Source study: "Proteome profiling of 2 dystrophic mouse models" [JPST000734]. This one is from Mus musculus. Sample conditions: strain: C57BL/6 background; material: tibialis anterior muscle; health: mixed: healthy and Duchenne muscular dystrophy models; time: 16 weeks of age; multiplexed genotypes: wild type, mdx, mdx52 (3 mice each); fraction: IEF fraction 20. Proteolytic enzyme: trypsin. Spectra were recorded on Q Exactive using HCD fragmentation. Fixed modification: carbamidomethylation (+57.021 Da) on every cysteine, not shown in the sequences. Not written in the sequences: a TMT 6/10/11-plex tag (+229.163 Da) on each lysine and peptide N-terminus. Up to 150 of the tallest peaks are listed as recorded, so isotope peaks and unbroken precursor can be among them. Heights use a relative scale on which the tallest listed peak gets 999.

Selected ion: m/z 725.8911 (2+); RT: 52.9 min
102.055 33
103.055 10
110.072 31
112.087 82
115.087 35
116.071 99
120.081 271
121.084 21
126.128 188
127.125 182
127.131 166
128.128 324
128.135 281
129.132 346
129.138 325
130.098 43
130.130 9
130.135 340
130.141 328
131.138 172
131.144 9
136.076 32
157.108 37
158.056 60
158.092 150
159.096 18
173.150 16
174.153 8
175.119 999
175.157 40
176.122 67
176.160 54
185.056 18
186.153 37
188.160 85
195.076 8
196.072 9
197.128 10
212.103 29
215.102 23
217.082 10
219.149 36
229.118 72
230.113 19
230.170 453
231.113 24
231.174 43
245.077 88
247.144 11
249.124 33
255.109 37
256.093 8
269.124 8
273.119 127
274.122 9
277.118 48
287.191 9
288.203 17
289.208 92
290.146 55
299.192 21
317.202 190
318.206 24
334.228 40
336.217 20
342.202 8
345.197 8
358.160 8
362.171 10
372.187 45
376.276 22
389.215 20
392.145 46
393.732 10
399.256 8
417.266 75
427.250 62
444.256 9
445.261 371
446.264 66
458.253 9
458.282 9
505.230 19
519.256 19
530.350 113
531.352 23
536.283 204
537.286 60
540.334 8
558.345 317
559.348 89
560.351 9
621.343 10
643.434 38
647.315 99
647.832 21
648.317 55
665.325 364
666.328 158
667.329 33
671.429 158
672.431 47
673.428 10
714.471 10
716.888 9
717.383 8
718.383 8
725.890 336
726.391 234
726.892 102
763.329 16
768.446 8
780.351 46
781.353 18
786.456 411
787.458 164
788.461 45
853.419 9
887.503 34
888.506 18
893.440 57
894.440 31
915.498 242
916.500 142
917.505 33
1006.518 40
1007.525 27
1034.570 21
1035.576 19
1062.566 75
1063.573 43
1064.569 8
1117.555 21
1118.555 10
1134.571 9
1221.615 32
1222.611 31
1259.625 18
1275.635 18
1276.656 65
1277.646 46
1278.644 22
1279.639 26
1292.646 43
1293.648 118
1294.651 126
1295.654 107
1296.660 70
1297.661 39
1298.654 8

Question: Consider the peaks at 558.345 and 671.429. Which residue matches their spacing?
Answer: They sit 113.084 apart, and that matches leucine or isoleucine (L/I) (residue mass 113.084).

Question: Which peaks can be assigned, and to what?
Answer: y1 (175.119); y2 (290.146); y3 (389.215); y4 (536.283); y5 (665.325); y6 (780.351); y7 (893.440); y8 (1006.518); y9 (1134.571); b1 (317.202); b2 (445.261); b3 (558.345); b4 (671.429); b5 (786.456); b6 (915.498); b7 (1062.566); b9 (1276.656); y1-H2O (157.108); y1-NH3 (158.092); y2-NH3 (273.119); y3-NH3 (372.187); y4-NH3 (519.256); y5-H2O (647.315); y6-NH3 (763.329); y9-NH3 (1117.555); b2-H2O (427.250); b3-H2O (540.334); b5-H2O (768.446); b9-NH3 (1259.625); a1 (289.208); a2 (417.266); a3 (530.350); a4 (643.434); a6 (887.503); a7 (1034.570); precursor-H2O²⁺ (716.888); precursor²⁺ (725.890); internal VD (215.102); internal DE-CO (217.082); internal FV-CO (219.149); internal ID (229.118); internal DE (245.077); internal FV (247.144); internal EF-CO (249.124); internal EF (277.118); internal LID (342.202); internal IDE (358.160); internal FVD (362.171); internal DEF (392.145); internal IDEF (505.230); immonium E (102.055); immonium R-NH3 (112.087); immonium F (120.081); whole tag (230.170); reporter ion (126.128); reporter ion (127.125); reporter ion (127.131); reporter ion (128.128); reporter ion (128.135); reporter ion (129.132); reporter ion (129.138); reporter ion (130.130); reporter ion (130.135); reporter ion (130.141); reporter ion (131.138); reporter ion (131.144); immonium F+i (121.084); y1-NH3+i (159.096); y1+i (176.122); whole tag+i (231.174); y2-NH3+i (274.122); b1+i (318.206); b2+i (446.264); a3+i (531.352); y4+i (537.286); b3+i (559.348); b3+2i (560.351); y5-H2O+i (648.317); y5+i (666.328); y5+2i (667.329); b4+i (672.431); b4+2i (673.428); precursor²⁺+i (726.391); precursor²⁺+2i (726.892); y6+i (781.353); b5+i (787.458); b5+2i (788.461); a6+i (888.506); y7+i (894.440); b6+i (916.500); b6+2i (917.505); y8+i (1007.525); a7+i (1035.576); b7+i (1063.573); b7+2i (1064.569); y9-NH3+i (1118.555)

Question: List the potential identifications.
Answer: SQLIDEFVDR
Posterior probability: 0.99
Alternative assignments: n/a